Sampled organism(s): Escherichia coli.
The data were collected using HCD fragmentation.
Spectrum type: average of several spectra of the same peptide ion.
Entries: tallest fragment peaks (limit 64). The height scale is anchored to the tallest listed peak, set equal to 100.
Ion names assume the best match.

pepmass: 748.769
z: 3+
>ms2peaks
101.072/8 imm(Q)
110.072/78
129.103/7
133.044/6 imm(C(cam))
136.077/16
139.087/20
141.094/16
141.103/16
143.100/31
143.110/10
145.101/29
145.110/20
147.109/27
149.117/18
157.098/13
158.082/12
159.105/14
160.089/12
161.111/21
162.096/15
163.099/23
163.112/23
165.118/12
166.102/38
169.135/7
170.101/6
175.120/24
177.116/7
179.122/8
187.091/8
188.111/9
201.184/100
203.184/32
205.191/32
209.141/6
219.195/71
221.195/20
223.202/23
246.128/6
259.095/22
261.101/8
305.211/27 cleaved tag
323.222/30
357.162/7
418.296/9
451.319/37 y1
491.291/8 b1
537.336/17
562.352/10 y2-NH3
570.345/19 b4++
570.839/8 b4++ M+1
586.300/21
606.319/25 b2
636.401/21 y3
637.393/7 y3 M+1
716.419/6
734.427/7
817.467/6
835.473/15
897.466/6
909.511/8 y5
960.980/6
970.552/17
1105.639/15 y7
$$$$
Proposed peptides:
#1 [iTRAQ8plex]-WDTK[iTRAQ8plex]PVC[Carbamidomethyl]IGQK[iTRAQ8plex] [fairly confident]
Mods: an iTRAQ 8-plex tag on the N-terminus, an iTRAQ 8-plex tag on K4, carbamidomethylation on C7 and an iTRAQ 8-plex tag on K11
Monoisotopic mass: 2243.2864 Da
Backbone bonds with an ion: 6 of 10
Source protein: RNA pyrophosphohydrolase (rppH, P0A776)
Position in protein: 86-96